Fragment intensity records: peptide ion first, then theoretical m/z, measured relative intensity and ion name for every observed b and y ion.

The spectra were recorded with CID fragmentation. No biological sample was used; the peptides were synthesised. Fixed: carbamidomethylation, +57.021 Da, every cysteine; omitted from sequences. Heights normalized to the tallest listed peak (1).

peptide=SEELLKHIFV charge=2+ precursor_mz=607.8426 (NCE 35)
217.082 0.05 b2
265.155 0.12 y2
346.124 0.06 b3
378.239 0.02 y3
419.227 0.06 b7^2+
435.284 0.03 y7^2+
459.209 0.08 b4
475.769 0.16 b8^2+
499.805 0.14 y8^2+
515.298 0.08 y4
549.303 1.00 b9^2+
564.327 0.08 y9^2+
572.293 0.10 b5
643.393 0.12 y5
700.388 0.01 b6
756.477 0.09 y6
837.446 0.03 b7
869.561 0.05 y7
950.531 0.30 b8
998.603 0.05 y8
1097.599 0.04 b9

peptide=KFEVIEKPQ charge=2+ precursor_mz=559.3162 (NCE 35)
244.129 0.60 y2
252.644 0.01 b4^2+
276.171 0.24 b2
307.679 0.02 y5^2+
357.213 0.05 y6^2+
372.224 0.25 y3
373.708 0.05 b6^2+
405.213 0.14 b3
486.282 0.12 b8^2+
495.269 0.09 y8^2+
501.267 0.60 y4
504.282 0.25 b4
614.351 0.70 y5
617.366 0.27 b5
713.419 0.58 y6
746.408 0.27 b6
842.462 0.71 y7
874.503 0.43 b7
971.556 0.04 b8
989.530 1.00 y8

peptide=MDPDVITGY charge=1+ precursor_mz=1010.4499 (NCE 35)
453.234 0.05 y4
459.154 0.03 b4
552.303 0.02 y5
558.223 0.38 b5
671.307 1.00 b6
764.383 0.46 y7
772.355 0.64 b7
829.376 0.60 b8
879.409 0.02 y8

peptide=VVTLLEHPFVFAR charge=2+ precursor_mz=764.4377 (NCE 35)
300.192 0.05 b3
368.711 0.03 y6^2+
393.224 0.06 y3
396.734 0.01 b7^2+
413.276 0.06 b4
437.240 0.04 y7^2+
445.261 0.02 b8^2+
492.293 0.05 y4
501.761 0.02 y8^2+
526.360 0.05 b5
558.303 0.11 y9^2+
568.329 0.01 b10^2+
614.846 0.07 y10^2+
639.361 0.03 y5
655.403 0.09 b6
665.369 0.38 y11^2+
677.382 0.06 b12^2+
714.904 0.07 y12^2+
736.414 1.00 y6
792.461 0.23 b7
873.473 0.60 y7
889.514 0.02 b8
1002.516 0.44 y8
1036.583 0.02 b9
1115.600 0.18 y9
1135.651 0.08 b10
1228.684 0.06 y10
1282.719 0.03 b11
1329.731 0.06 y11
1353.757 0.04 b12

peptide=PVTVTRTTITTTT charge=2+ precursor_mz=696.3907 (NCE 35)
221.113 0.07 y2
298.176 0.06 b3
322.161 0.04 y3
327.700 0.01 b6^2+
397.245 0.03 b4
423.209 0.18 y4
428.748 0.02 b8^2+
485.290 0.04 b9^2+
498.292 0.04 b5
536.293 0.25 y5
547.806 0.12 y10^2+
586.338 0.25 b11^2+
636.862 0.40 b12^2+
637.340 0.22 y6
647.864 0.03 y12^2+
654.393 0.10 b6
738.388 0.04 y7
755.441 0.10 b7
856.489 0.22 b8
894.489 0.07 y8
969.573 1.00 b9
995.537 0.15 y9
1070.620 0.32 b10
1094.605 0.13 y10
1171.668 0.26 b11
1195.653 0.22 y11

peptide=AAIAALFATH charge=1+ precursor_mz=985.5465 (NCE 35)
327.203 0.07 b4
398.240 0.17 b5
475.230 0.22 y4
511.324 0.64 b6
588.314 0.33 y5
658.392 1.00 b7
659.351 0.07 y6
729.429 0.74 b8
730.388 0.31 y7
830.477 0.75 b9
843.472 0.53 y8

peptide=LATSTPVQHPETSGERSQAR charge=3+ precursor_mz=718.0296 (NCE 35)
286.176 0.02 b3
309.178 0.01 y5^2+
474.256 0.02 b5
496.249 0.02 y9^2+
560.771 0.12 y10^2+
609.297 0.08 y11^2+
677.827 0.08 y12^2+
703.849 0.01 b14^2+
741.856 0.05 y13^2+
791.390 0.02 y14^2+
839.916 1.00 y15^2+
890.444 0.14 y8
933.956 0.18 y17^2+
935.495 0.06 b9
984.480 0.17 y18^2+
1019.999 0.01 y19^2+
1120.534 0.01 y10

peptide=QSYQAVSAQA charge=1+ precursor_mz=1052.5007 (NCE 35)
379.161 0.03 b3
475.251 0.02 y5
507.220 0.02 b4
546.288 0.04 y6
578.257 0.07 b5
674.347 0.07 y7
677.325 0.45 b6
764.357 0.12 b7
835.394 0.56 b8
837.410 0.10 y8
924.442 0.02 y9
963.453 1.00 b9

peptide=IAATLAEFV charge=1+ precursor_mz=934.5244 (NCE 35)
357.213 0.02 b4
465.234 0.02 y4
470.297 0.07 b5
541.334 0.10 b6
578.318 0.04 y5
670.377 0.35 b7
679.366 0.07 y6
750.403 0.06 y7
817.445 1.00 b8
821.440 0.04 y8